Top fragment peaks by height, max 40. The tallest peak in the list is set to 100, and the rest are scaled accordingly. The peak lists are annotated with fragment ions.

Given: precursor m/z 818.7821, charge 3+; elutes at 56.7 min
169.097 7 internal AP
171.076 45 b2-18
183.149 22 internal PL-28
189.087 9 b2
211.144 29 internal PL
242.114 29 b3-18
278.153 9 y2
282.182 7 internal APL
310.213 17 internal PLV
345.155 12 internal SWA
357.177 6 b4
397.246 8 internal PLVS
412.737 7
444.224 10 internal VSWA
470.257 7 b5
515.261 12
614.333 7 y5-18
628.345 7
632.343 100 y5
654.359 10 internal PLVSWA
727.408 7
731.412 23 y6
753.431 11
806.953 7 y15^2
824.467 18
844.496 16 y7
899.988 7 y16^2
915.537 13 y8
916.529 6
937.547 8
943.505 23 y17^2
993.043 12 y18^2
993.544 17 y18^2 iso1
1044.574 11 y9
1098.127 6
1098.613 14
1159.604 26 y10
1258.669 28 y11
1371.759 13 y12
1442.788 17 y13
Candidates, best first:
  STAPLVSWAVAIVDEALVPKEMK: high
Mods: none
Chemical formula: C112H184N26O33S
Monoisotopic mass: 2453.3240 Da
Share of listed intensity explained: 85%
Backbone bonds with an ion: 16 of 22
Protein: Uncharacterized protein (Amuc_1828, B2UN35)
Location: 290-312
Species: Akkermansia muciniphila
Order taken from the database: S1-T2, A3-P4, A9-V10, P19-E21, M22-K23

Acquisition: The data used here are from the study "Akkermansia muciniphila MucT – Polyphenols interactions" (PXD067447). In terms of species, the sample is from Akkermansia muciniphila ATCC BAA-835. Recorded for this sample: strain: MucT (ATCC BAA-835); material: cells; medium: basal medium; treatment: vehicle control; time: 12 h. The digestion used trypsin. Mass spectrometer: Orbitrap Exploris 480. Fragmentation method: HCD.